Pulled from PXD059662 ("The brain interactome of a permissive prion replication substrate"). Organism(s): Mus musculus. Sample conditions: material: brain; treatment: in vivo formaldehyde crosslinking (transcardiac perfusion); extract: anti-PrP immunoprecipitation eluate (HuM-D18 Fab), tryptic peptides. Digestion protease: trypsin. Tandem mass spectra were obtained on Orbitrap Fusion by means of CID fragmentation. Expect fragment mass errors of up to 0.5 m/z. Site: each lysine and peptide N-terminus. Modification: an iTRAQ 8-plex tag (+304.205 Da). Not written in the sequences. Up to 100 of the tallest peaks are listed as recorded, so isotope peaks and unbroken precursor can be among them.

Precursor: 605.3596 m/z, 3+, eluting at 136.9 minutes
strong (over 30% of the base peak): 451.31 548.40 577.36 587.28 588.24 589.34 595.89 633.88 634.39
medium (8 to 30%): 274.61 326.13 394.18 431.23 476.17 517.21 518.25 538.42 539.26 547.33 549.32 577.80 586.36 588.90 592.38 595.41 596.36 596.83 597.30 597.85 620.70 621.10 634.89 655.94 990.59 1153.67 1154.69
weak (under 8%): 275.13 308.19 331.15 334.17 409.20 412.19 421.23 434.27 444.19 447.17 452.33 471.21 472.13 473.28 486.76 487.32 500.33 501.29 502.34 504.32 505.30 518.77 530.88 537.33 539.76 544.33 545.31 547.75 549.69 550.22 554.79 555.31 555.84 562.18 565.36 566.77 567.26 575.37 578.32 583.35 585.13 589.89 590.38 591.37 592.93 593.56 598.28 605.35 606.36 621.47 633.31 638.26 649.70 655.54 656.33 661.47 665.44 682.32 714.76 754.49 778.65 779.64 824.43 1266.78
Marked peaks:
- y1, 451.31
- y1 M+1, 452.33
- y2, 548.40
- b7^2+, 577.36
- b8^2+, 633.88
- y3, 661.47
- y4, 824.43
- b6, 990.59
- b7, 1153.67
- b7 M+1, 1154.69
- b8, 1266.78
Proposed sequence: LLDASWYLPK
Match confidence: high
Formula: C73[13C]14H136N18[15N]2O21; Precursor error: -1.6 ppm; Explained intensity: 24%; Bond coverage: 4 of 9; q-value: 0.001; Taxon: Mus musculus; Observed mass: 1813.057 Da; Order taken from the database: L1-W6